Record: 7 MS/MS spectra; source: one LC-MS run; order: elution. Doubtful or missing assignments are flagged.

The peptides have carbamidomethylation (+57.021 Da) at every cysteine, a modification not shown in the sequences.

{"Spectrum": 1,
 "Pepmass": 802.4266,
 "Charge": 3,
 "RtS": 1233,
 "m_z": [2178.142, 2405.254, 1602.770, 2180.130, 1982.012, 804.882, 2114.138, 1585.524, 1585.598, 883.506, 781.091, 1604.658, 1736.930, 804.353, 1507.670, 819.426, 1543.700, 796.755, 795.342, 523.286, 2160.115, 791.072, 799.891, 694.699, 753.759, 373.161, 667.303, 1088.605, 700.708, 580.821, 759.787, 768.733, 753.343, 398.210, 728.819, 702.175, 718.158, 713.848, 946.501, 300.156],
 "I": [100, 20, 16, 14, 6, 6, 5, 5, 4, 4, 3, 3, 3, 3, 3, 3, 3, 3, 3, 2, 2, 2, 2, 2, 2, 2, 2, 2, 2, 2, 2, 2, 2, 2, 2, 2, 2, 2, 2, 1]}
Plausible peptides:
1. NIPVGSTVHNVEM[+15.9949]KPGKGGQLAR - 90%
Ions assigned: parent-64^3+ = 781.091; parent-17^3+ = 796.755; y15^2+ = 819.426; y9 = 883.506; y16 = 1736.930; y19 = 1982.012; y21-64 = 2114.138; b21 = 2160.115; y21 = 2178.142; parent = 2405.254

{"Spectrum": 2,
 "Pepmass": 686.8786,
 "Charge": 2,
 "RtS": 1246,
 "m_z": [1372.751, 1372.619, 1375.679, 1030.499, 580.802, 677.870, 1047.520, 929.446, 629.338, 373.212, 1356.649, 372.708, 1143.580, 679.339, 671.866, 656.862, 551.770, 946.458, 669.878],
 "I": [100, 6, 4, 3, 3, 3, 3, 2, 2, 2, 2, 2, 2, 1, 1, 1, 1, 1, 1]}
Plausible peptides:
1. LVITSDEGVRAGR - 90%
Ions assigned: y7^2+ = 372.708; y11^2+ = 580.802; b6 = 629.338; parent-18^2+ = 677.870; y9-17 = 929.446; y9 = 946.458; y10-17 = 1030.499; y10 = 1047.520; y11-17 = 1143.580; parent = 1372.751

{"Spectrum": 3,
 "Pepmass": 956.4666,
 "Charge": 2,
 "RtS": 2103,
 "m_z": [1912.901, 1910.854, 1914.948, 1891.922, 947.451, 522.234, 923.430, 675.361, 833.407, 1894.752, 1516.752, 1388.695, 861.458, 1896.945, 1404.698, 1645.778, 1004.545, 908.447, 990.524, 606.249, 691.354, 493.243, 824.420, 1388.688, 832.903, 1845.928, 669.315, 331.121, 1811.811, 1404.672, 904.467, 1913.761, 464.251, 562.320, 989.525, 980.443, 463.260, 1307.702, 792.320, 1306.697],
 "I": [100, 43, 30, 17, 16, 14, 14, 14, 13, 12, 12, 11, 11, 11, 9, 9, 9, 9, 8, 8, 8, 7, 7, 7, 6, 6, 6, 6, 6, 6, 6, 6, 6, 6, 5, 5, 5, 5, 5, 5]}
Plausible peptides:
1. FTDGGQFGLGAEVAVSTQK - 90%
Ions assigned: y4 = 463.260; y5 = 562.320; b6 = 606.249; b8-18 = 792.320; y8 = 861.458; b9 = 923.430; b10 = 980.443; y10 = 989.525; y13 = 1306.697; y13 isotope = 1307.702

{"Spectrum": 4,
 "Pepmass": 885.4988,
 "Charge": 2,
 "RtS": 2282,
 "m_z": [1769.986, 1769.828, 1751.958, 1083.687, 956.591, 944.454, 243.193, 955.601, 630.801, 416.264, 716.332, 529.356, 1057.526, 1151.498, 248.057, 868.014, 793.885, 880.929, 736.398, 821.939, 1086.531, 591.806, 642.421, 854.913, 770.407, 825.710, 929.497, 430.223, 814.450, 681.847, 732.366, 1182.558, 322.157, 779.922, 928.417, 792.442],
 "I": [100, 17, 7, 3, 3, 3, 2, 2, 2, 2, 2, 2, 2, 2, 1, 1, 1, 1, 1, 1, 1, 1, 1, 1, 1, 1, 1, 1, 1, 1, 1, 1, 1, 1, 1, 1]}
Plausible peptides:
1. VAQEMQKEIALILQR - 90%
Ions assigned: y3 = 416.264; y4 = 529.356; y5 = 642.421; b8 = 944.454; y8 = 955.601; b9 = 1057.526; y9 = 1083.687

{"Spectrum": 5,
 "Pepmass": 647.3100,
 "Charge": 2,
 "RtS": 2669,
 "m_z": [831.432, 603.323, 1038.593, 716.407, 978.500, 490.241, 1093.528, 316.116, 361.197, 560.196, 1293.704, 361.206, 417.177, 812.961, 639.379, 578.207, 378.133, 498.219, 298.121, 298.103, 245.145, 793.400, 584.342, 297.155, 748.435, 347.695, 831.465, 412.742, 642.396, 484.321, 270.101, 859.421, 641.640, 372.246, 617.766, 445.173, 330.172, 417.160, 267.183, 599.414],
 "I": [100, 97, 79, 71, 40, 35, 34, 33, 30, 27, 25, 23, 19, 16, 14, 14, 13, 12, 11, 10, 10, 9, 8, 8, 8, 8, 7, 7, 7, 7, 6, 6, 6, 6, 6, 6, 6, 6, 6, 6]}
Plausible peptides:
1. EADFDILEWR - 99%
Ions assigned: b3-18 = 298.103; b3 = 316.116; y2 = 361.197; b4-18 = 445.173; y3 = 490.241; b5-18 = 560.196; b5 = 578.207; y4 = 603.323; y5 = 716.407; y6 = 831.432; y7 = 978.500; y8 = 1093.528

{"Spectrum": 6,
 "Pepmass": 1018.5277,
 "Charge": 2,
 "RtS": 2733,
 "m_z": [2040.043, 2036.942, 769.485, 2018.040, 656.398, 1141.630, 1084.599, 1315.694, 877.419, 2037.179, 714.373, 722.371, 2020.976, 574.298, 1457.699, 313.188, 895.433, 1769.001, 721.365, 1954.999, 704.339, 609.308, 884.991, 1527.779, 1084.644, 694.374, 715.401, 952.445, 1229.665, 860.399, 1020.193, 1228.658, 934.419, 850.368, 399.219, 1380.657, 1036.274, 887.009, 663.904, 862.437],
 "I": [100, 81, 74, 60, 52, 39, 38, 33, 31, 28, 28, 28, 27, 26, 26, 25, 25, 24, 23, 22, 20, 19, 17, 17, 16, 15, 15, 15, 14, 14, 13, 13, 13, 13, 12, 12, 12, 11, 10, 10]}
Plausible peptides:
1. AQIFNFSSGPAM[+15.9949]LPAEVLK - 90%
Ions assigned: b3 = 313.188; b5 = 574.298; y6 = 656.398; b6-17 = 704.339; b6 = 721.365; y7 = 769.485; y16^2+ = 862.437; b8-18 = 877.419; b8 = 895.433; b9 = 952.445; y10 = 1084.599; y11 = 1141.630; y12 = 1228.658; y12 isotope = 1229.665; y13 = 1315.694; b13 = 1380.657

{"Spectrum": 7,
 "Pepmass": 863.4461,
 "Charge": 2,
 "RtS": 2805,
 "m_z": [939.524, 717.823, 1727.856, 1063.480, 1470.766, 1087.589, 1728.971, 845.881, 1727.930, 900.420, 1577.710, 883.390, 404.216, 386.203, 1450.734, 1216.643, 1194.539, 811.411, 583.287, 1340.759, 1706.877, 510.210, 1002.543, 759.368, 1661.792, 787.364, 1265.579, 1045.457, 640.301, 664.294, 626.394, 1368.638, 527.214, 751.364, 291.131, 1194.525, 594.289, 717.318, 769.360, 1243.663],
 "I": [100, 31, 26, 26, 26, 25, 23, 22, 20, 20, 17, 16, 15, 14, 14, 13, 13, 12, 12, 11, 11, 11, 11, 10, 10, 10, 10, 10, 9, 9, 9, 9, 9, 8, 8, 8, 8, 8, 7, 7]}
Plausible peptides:
1. LYSFEFPESPGALLR - 60%
2. another sequence or form - 40%
Ions assigned: int YSFE = 527.214; y6 = 626.394; b5 = 640.301; a6 = 759.368; b6-18 = 769.360; b6 = 787.364; y9 = 939.524

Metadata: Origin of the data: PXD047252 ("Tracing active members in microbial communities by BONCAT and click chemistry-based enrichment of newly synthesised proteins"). Species listed for the study: Saccharomyces cerevisiae and Escherichia coli str. K-12 substr. W3110. Sample details: extract: newly synthesised protein eluate (amino acid-blocked streptavidin beads). Protease for the digest: trypsin. The mass spectrometer was Bruker Daltonics timsTOF series.